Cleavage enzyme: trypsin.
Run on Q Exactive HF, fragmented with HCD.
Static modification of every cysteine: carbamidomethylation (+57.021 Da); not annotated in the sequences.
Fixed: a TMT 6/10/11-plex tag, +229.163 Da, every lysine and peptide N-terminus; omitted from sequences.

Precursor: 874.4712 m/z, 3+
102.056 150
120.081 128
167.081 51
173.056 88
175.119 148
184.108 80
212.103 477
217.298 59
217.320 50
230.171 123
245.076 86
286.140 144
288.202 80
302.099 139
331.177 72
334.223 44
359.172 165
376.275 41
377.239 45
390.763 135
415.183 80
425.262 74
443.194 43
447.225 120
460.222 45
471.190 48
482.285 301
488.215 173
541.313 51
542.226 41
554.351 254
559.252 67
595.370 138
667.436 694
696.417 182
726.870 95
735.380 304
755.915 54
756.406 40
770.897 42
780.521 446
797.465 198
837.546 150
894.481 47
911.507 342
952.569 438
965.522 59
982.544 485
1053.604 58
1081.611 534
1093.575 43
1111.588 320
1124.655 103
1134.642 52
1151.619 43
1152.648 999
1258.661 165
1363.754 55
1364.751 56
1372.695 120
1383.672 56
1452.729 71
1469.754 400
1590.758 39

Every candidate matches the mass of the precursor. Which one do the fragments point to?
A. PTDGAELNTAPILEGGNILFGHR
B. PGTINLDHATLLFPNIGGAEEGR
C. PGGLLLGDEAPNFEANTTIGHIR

It is C, PGGLLLGDEAPNFEANTTIGHIR. The number of matched b and y ions is 2 for A, 2 for B and 23 for C.

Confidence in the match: 0.99
Identified fragments: immonium E (102.056); immonium F (120.081); int. GD (173.056); y1 (175.119); int. PN-CO (184.108); int. PN (212.103); tag ion (230.171); int. DE (245.076); int. LGD (286.140); y2 (288.202); int. GDE (302.099); int. PNF (359.172); int. LGDE (415.183); y3 (425.262); y4 (482.285); int. PNFE (488.215); b4 (554.351); int. PNFEA (559.252); y5 (595.370); b5 (667.436); y6 (696.417); y13-NH3^2 (726.870); y13^2 (735.380); y14^2 (770.897); b6 (780.521); y7 (797.465); b7 (837.546); y8-NH3 (894.481); y8 (911.507); b8 (952.569); y9-NH3 (965.522); y9 (982.544); b9 (1081.611); y10-H2O (1093.575); y10 (1111.588); a10 (1124.655); b10-H2O (1134.642); b10 (1152.648); y11 (1258.661); b12 (1363.754); b12 isotope (1364.751); y12 (1372.695); y13-NH3 (1452.729); y13 (1469.754)